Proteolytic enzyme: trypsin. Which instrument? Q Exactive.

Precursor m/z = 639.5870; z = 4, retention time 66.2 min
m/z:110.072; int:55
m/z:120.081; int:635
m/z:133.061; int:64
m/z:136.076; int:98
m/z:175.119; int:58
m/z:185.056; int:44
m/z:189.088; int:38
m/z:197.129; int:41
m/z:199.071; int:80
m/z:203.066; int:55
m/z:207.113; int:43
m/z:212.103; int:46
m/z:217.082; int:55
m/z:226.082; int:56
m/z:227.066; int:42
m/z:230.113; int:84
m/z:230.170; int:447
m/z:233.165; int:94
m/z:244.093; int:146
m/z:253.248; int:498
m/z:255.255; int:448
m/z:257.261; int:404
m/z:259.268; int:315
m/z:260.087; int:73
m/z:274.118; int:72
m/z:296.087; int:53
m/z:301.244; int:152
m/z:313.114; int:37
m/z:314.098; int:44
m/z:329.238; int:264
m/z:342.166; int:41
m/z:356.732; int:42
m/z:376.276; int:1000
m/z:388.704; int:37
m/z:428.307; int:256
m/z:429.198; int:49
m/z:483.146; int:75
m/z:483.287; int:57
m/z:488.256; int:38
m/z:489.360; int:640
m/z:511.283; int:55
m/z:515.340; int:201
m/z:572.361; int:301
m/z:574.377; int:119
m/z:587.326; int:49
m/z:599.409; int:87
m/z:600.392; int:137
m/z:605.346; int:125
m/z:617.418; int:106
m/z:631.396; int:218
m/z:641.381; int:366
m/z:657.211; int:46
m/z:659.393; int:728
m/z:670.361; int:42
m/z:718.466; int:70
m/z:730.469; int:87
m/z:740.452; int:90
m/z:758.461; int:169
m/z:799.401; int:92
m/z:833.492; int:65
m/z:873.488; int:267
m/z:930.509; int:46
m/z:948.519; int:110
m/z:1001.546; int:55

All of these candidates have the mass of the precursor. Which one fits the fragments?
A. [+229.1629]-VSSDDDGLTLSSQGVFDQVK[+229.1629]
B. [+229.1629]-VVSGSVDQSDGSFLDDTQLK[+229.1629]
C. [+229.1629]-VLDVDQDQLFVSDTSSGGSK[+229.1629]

B fits best. The counts of b and y ions that match are 2 for A, 14 for B and 2 for C.

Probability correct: 0.99
Assignments:
y1: 376.276
y2: 489.360
y3: 617.418
y4: 718.466
y5: 833.492
y6: 948.519
b1: 329.238
b2: 428.307
b3: 515.340
b4: 572.361
b5: 659.393
b6: 758.461
b7: 873.488
b8: 1001.546
y3-H2O: 599.409
y3-NH3: 600.392
y6-H2O: 930.509
b5-H2O: 641.381
b6-H2O: 740.452
a1: 301.244
a5: 631.396
a6: 730.469
int(SD-H2O): 185.056
int(DT-CO): 189.088
int(DT-H2O): 199.071
int(SD): 203.066
int(TQ-H2O): 212.103
int(DT): 217.082
int(TQ): 230.113
int(DQ): 244.093
int(SDG): 260.087
immonium F: 120.081
tag ion: 230.170